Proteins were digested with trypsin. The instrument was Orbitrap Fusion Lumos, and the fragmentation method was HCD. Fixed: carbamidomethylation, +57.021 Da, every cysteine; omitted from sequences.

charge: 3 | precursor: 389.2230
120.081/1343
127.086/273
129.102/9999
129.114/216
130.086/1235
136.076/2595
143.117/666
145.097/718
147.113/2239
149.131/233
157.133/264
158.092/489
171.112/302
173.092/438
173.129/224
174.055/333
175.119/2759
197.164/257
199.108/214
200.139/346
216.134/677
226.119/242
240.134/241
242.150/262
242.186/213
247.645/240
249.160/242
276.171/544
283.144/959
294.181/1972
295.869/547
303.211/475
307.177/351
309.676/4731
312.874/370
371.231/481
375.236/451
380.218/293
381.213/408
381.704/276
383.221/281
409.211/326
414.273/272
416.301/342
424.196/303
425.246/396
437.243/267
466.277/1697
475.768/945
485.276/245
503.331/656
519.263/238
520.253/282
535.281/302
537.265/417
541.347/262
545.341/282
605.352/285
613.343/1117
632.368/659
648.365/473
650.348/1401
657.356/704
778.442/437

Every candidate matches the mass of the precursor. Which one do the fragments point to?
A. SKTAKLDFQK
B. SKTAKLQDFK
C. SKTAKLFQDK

B: SKTAKLQDFK. Ion types: b and y; matched: 7 for A, 9 for B and 7 for C.

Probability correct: 99%
Fragment ions: 147.113 (y1), 294.181 (y2), 409.211 (y3), 537.265 (y4), 650.348 (y5), 778.442 (y6), 425.246 (y7^2), 475.768 (y8^2), 216.134 (b2), 129.102 (y1-H2O), 130.086 (y1-NH3), 276.171 (y2-H2O), 381.213 (y6-NH3^2), 199.108 (b2-NH3), 383.221 (p-H2O^3), 414.273 (int TAKL), 120.081 (imm F)